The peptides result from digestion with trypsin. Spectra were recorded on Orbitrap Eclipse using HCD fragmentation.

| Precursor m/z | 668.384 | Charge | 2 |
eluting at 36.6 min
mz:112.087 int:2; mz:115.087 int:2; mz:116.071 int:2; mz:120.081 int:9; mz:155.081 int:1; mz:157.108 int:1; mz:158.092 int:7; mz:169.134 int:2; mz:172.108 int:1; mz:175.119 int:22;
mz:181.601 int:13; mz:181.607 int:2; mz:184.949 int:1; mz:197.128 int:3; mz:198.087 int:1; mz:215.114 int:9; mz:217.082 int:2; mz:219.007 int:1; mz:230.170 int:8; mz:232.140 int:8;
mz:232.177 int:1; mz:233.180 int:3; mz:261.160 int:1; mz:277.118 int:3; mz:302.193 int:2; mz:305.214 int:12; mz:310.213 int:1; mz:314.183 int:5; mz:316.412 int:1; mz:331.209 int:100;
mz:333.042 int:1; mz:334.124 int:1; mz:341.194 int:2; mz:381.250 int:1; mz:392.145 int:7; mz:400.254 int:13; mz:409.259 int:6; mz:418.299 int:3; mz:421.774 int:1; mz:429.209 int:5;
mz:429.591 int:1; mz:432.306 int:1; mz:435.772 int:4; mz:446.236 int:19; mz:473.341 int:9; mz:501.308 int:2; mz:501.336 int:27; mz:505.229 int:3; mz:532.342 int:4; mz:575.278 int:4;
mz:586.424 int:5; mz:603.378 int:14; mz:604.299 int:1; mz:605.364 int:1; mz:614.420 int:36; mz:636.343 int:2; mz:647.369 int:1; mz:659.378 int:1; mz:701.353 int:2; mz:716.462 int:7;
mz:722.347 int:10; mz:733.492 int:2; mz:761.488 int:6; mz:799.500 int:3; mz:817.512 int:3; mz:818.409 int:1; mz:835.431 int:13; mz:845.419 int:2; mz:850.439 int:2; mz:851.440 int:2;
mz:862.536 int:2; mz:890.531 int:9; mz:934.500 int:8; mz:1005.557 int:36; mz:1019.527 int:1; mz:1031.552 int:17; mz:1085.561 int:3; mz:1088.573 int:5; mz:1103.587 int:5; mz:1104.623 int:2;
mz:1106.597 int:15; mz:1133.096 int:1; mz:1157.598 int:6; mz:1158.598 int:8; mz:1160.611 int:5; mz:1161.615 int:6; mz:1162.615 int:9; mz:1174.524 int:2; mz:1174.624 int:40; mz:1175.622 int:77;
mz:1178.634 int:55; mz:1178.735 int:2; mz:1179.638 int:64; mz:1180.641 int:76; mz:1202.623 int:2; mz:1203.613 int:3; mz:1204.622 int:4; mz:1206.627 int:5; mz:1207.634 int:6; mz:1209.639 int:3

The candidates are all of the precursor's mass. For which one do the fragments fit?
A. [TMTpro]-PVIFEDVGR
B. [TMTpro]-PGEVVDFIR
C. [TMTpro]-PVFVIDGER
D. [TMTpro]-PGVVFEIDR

[TMTpro]-PVIFEDVGR, choice A.

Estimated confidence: 0.99
Ions assigned:
  112.09 Imm-R-NH3
  120.08 Imm-F
  157.11 y1-H2O
  158.09 y1-NH3
  175.12 y1
  215.11 y2-NH3
  232.14 y2
  305.21 tag ion
  314.18 y3-NH3
  331.21 y3
  392.15 internal-FED
  429.21 y4-NH3
  446.24 y4
  473.34 a2
  501.34 b2
  505.23 internal-IFED
  575.28 y5
  586.42 a3
  614.42 b3
  659.38 precursor-H2O++
  722.35 y6
  733.49 a4
  761.49 b4
  818.41 y7-NH3
  835.43 y7
  862.54 a5
  890.53 b5
  934.50 y8
  1005.56 b6
  1104.62 b7